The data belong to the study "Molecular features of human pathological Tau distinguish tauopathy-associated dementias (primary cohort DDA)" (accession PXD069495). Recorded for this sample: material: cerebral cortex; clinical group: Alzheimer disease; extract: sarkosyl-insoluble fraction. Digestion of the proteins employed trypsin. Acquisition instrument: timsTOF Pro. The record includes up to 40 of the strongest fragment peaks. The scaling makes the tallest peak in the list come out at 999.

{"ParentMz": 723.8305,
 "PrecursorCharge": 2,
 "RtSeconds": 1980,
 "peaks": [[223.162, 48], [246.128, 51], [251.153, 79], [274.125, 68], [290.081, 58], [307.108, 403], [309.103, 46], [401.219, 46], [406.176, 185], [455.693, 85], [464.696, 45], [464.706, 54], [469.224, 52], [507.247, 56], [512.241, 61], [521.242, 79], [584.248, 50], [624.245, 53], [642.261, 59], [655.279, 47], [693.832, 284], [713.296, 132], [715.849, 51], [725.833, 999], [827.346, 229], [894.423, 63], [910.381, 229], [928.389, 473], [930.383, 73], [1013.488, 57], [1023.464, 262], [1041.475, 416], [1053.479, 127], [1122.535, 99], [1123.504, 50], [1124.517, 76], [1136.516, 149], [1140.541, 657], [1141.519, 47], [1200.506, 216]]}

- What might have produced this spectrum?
  FNAHGDANTIVC[Propionamide]N
Match probability: 99%

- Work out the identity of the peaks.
  290.081 = y2-NH3, 307.108 = y2, 406.176 = y3, 455.693 = b9-H2O++, 464.696 = b9++, 512.241 = b10-H2O++, 521.242 = b10++, 624.245 = b6-H2O, 642.261 = b6, 713.296 = b7, 827.346 = b8, 910.381 = b9-H2O, 928.389 = b9, 1023.464 = b10-H2O, 1041.475 = b10, 1122.535 = b11-H2O, 1123.504 = b11-NH3, 1140.541 = b11

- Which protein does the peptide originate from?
  Galectin-1 (LGALS1, P09382), residues 50 to 62.

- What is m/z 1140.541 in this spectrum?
  m/z 1140.541, ion b11, the first 11 residues (FNAHGDANTIV), charge 1+.